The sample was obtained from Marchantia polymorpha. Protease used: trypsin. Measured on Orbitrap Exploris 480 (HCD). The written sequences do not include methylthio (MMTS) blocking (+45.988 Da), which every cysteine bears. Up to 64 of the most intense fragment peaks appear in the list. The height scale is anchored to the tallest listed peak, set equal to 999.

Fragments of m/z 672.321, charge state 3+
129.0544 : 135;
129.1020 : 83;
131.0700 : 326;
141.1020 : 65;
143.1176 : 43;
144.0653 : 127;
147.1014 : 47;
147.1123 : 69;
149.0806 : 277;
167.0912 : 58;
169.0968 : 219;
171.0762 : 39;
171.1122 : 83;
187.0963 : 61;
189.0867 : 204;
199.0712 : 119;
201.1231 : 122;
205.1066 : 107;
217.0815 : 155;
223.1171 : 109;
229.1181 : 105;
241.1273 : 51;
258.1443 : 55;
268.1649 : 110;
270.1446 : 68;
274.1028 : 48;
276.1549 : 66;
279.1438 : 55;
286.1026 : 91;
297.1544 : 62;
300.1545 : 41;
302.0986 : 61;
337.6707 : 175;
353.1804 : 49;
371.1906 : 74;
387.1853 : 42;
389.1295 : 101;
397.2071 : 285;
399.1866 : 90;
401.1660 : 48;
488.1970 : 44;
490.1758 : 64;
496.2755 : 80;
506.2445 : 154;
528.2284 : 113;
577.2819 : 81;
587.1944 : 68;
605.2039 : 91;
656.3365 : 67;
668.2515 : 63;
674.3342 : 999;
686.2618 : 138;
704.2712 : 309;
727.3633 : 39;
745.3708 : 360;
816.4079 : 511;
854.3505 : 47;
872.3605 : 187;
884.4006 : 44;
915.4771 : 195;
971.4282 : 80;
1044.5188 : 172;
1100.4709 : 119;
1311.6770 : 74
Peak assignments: 147.1123 (y1 +K) | 276.1549 (y2 +E) | 506.2445 (y4 +TE) | 577.2819 (y5 +A) | 674.3342 (y6 +P) | 337.6707 (y6(2+)) | 745.3708 (y7 +A) | 816.4079 (y8 +A) | 915.4771 (y9 +V) | 1044.5188 (y10 +E) | 1311.6770 (y13 +PAV) | 656.3365 (y13(2+)) | 217.0815 (b2 +DT) | 490.1758 (b5 +SGE) | 605.2039 (b6 +D) | 704.2712 (b7 +V) | 872.3605 (b9 +PA) | 971.4282 (b10 +V) | 1100.4709 (b11 +E) | 129.1020 (y1-H2O) | 258.1443 (y2-H2O) | 387.1853 (y3-H2O) | 727.3633 (y7-H2O) | 199.0712 (b2-H2O) | 286.1026 (b3-H2O) | 587.1944 (b6-H2O) | 686.2618 (b7-H2O) | 854.3505 (b9-H2O) | 189.0867 (a2) | 141.1020 (int(PA-CO)) | 143.1176 (int(AV-CO)) | 169.0968 (int(PA)) | 171.1122 (int(AV)) | 201.1231 (int(VE-CO)) | 229.1181 (int(VE)) | 268.1649 (int(VPA)) | 270.1446 (int(PAT)) | 274.1028 (int(SGE)) | 300.1545 (int(AVE)) | 302.0986 (int(GED)) | 371.1906 (int(EVAA)) | 389.1295 (int(SGED)) | 397.2071 (int(PAVE)) | 399.1866 (int(PATE)) | 401.1660 (int(GEDV)) | 496.2755 (int(PAVEV)) | 528.2284 (int(PATEE))
Proposed sequence: DTSGEDVPAVEVAAPATEEK - high, 99%
Modified residues: none | Molecular formula: C84H135N21O36 | Calculated mass: 2013.9379 Da | Matched intensity: 80% | From protein: Nop domain-containing protein (AXG93_3105s1200, A0A176WKQ4) | Residues: 581-600 | Protein's organism: Marchantia polymorpha | Observed mass: 2013.941 Da | Residues the ladder does not order: D1-T2, S3-E5, P8-A9, T17-E18